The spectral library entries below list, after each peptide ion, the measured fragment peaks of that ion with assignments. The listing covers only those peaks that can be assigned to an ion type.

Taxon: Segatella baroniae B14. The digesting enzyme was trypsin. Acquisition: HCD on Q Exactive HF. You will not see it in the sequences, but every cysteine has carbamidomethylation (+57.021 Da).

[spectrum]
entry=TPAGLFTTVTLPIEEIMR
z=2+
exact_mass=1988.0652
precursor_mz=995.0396
| mz | Intensity | assignment |
| :-: | :-: | :-: |
| 226.118 | 127 | internal PAG |
| 252.133 | 122 | b(3)-H2O |
| 327.167 | 297 | b(4) |
| 339.201 | 124 | internal PAGL |
| 422.236 | 183 | b(5)-H2O |
| 440.248 | 198 | b(5) |
| 569.308 | 220 | b(6)-H2O |
| 870.458 | 197 | b(9)-H2O |
| 887.467 | 949 | y(7) |
| 1000.542 | 325 | y(8) |
| 1101.602 | 901 | y(9) |
| 1200.670 | 388 | y(10) |
| 1301.712 | 599 | y(11) |
| 1402.769 | 927 | y(12) |
| 1549.829 | 999 | y(13) |
| 1719.926 | 144 | y(15) |
Match confidence: firm

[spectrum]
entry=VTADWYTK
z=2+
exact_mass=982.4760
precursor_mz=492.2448
| mz | Intensity | assignment |
| :-: | :-: | :-: |
| 72.081 | 999 | immonium V |
| 74.061 | 64 | immonium T |
| 84.081 | 37 | immonium K-NH3 |
| 129.102 | 45 | y(1)-H2O |
| 130.086 | 32 | y(1)-NH3 |
| 136.076 | 35 | immonium Y |
| 145.097 | 57 | internal TA-CO |
| 147.113 | 66 | y(1) |
| 155.082 | 15 | internal TA-H2O |
| 159.091 | 148 | immonium W |
| 173.093 | 38 | internal TA |
| 173.128 | 400 | a(2) |
| 183.113 | 101 | b(2)-H2O |
| 201.123 | 190 | b(2) |
| 230.150 | 32 | y(2)-H2O |
| 248.160 | 161 | y(2) |
| 254.149 | 25 | b(3)-H2O |
| 265.118 | 23 | internal YT |
| 274.119 | 15 | internal DW-CO |
| 288.118 | 44 | internal TAD |
| 302.113 | 44 | internal DW |
| 322.154 | 28 | internal WY-CO |
| 350.149 | 20 | internal WY |
| 373.150 | 98 | internal ADW |
| 393.215 | 15 | y(3)-H2O |
| 411.223 | 139 | y(3) |
| 465.173 | 14 | internal DWY |
| 474.199 | 29 | internal TADW |
| 536.214 | 21 | internal ADWY |
| 579.290 | 12 | y(4)-H2O |
| 597.302 | 160 | y(4) |
| 712.330 | 103 | y(5) |
| 765.352 | 19 | y(6)-H2O |
| 783.366 | 255 | y(6) |
| 866.403 | 16 | y(7)-H2O |
| 884.414 | 152 | y(7) |
Match confidence: firm